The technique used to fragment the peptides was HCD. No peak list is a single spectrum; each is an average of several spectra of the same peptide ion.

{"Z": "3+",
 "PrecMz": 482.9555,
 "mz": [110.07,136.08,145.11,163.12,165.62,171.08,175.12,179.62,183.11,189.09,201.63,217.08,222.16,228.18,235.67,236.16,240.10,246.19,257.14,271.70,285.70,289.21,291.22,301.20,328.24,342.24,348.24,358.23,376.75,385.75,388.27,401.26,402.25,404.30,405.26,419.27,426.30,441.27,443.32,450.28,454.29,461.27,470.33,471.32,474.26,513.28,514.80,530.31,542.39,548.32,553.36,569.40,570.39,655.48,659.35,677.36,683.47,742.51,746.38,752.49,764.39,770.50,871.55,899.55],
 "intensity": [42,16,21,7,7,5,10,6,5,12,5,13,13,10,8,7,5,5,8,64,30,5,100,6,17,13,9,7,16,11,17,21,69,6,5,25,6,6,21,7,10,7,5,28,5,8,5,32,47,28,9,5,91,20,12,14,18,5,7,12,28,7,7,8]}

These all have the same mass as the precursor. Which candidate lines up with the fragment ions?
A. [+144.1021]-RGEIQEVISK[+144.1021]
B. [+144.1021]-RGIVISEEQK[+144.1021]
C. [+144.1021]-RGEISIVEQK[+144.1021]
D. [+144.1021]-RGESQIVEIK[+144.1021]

Candidate B, [+144.1021]-RGIVISEEQK[+144.1021].

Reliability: 0.99
Matched peaks: 145.11 (whole tag), 179.62 (b2^2+), 189.09 (SE-CO internal), 201.63 (y2-NH3^2+), 217.08 (SE internal), 236.16 (b3^2+), 285.70 (b4^2+), 291.22 (y1), 342.24 (b5^2+), 358.23 (b2), 376.75 (b6-H2O^2+), 385.75 (b6^2+), 401.26 (y2-H2O), 402.25 (y2-NH3), 419.27 (y2), 441.27 (b7-H2O^2+), 443.32 (a3), 450.28 (b7^2+), 454.29 (b3-NH3), 471.32 (b3), 514.80 (b8^2+), 530.31 (y3-H2O), 542.39 (a4), 548.32 (y3), 553.36 (b4-NH3), 570.39 (b4), 655.48 (a5), 659.35 (y4-H2O), 677.36 (y4), 683.47 (b5), 742.51 (a6), 746.38 (y5-H2O), 752.49 (b6-H2O), 764.39 (y5), 770.50 (b6), 871.55 (a7), 899.55 (b7)